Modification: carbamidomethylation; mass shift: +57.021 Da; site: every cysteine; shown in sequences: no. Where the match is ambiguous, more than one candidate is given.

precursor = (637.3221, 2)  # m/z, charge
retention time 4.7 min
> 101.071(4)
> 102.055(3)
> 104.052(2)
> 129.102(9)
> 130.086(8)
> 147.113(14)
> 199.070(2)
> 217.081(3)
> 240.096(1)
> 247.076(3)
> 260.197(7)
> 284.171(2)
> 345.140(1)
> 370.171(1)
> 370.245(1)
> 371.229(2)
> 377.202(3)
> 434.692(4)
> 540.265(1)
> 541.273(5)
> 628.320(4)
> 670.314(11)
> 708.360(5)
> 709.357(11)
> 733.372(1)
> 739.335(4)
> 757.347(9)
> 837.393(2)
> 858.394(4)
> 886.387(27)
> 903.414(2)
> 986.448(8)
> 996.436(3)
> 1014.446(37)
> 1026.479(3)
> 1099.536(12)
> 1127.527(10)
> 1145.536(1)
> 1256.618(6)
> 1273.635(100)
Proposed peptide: KDAENQEAQLK
Chance of being right: 0.85
Chemical formula: C52H88N16O21
Calculated mass: 1272.6310 Da
Precursor mass error: -1.1 ppm
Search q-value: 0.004
Observed mass: 1272.630 Da
Marked peaks: 101.071 Q immonium, 102.055 E immonium, 129.102 y1-18, 130.086 y1-17, 147.113 y1, 260.197 y2, 370.245 y3-18, 371.229 y3-17, 434.692 b8-18^2+, 628.320 p-18^2+, 858.394 a8, 886.387 b8, 986.448 a9, 996.436 b9-18, 1014.446 b9, 1099.536 a10, 1127.527 b10, 1145.536 y10, 1273.635 p

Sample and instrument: Experimental condition: material: cells. enzyme=trypsin. MS instrument: Orbitrap Fusion Lumos.